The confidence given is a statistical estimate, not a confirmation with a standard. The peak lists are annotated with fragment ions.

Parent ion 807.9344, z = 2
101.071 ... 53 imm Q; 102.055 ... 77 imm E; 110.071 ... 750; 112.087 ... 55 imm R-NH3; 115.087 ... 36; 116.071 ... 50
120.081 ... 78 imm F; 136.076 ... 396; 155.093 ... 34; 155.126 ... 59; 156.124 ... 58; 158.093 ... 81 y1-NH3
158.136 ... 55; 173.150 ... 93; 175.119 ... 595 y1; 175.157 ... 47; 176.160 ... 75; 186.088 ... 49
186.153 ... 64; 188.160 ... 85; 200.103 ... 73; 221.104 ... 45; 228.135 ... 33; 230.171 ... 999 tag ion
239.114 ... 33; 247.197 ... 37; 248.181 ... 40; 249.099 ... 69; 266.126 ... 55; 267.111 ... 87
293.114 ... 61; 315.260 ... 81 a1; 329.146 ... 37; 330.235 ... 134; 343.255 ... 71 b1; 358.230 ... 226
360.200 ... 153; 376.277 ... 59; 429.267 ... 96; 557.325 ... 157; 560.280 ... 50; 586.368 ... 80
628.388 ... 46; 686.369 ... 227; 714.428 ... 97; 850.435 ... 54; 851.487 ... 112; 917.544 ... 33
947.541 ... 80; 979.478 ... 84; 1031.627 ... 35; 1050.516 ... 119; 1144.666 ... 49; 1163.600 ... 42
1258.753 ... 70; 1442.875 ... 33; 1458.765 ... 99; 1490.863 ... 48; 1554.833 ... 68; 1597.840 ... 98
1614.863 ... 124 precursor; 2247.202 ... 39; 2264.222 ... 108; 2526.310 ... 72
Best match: [+229.1629]-ISEQFTAMFRR - 60%
Precursor neutral mass: 1613.854 Da

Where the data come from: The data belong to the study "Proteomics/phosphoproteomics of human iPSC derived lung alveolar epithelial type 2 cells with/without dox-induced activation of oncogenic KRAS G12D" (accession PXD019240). Species sampled: Homo sapiens. Experimental condition: strain: iPSC line with NKX2-1 GFP and SFTPC tdTomato reporters; material: iPSC-derived alveolar epithelial type 2 cells; genotype: doxycycline-inducible KRAS G12D in AAVS1; extract: whole proteome; tmt mix: doxycycline vs vehicle. The digest was prepared with trypsin. Mass spectrometer: Q Exactive HF-X. Where isotope peaks gave a fragment's charge, it was converted to its singly charged m/z.